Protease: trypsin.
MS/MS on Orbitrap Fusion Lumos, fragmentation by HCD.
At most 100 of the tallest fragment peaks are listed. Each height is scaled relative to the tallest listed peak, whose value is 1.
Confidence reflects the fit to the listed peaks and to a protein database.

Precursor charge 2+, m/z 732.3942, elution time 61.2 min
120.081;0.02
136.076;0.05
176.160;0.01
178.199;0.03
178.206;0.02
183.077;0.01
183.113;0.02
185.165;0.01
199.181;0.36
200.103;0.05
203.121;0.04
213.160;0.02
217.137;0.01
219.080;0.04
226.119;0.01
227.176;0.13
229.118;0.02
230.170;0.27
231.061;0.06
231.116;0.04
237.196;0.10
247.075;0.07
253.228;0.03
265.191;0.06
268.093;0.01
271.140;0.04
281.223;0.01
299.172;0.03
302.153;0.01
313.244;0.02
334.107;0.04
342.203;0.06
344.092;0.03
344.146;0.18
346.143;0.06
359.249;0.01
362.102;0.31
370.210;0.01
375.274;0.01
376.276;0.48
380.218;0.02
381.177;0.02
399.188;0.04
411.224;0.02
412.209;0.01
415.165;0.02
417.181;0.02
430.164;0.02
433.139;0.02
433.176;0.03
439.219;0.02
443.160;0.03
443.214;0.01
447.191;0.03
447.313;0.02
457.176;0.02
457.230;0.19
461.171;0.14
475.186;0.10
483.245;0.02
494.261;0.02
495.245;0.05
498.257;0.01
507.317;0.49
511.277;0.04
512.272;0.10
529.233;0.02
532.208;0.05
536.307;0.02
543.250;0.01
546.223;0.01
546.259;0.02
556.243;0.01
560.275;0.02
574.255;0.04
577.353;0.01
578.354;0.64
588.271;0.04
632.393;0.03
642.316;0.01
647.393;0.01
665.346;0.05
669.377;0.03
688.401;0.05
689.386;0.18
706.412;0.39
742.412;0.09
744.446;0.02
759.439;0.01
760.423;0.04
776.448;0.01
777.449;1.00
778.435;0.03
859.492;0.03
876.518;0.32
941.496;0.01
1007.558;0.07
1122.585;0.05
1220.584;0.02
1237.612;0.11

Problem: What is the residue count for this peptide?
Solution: Length: 11 residues.

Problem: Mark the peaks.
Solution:
a2: 199.181
internal AQ: 200.103
internal MV-CO: 203.121
internal DM-CO: 219.080
b2: 227.176
internal ID: 229.118
cleaved tag: 230.170
internal DD: 231.061
internal MV: 231.116
internal DM: 247.075
internal AQA: 271.140
internal VAQ: 299.172
internal MVA: 302.153
b3: 342.203
internal IDD: 344.146
internal DMV: 346.143
y1-NH3: 359.249
internal DDM: 362.102
internal VAQA: 370.210
y1: 376.276
internal DMVA: 417.181
b4-H2O: 439.219
b4: 457.230
internal DDMV: 461.171
internal IDDM: 475.186
y2: 507.317
a5: 560.275
y3: 578.354
b5: 588.271
y4-H2O: 688.401
y4-NH3: 689.386
y4: 706.412
y5-NH3: 760.423
y5: 777.449
y6-NH3: 859.492
y6: 876.518
y7: 1007.558
y8: 1122.585
y9-NH3: 1220.584
y9: 1237.612

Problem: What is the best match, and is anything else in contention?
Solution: LIDDMVAQAMK(tmt)
Probability correct: 99%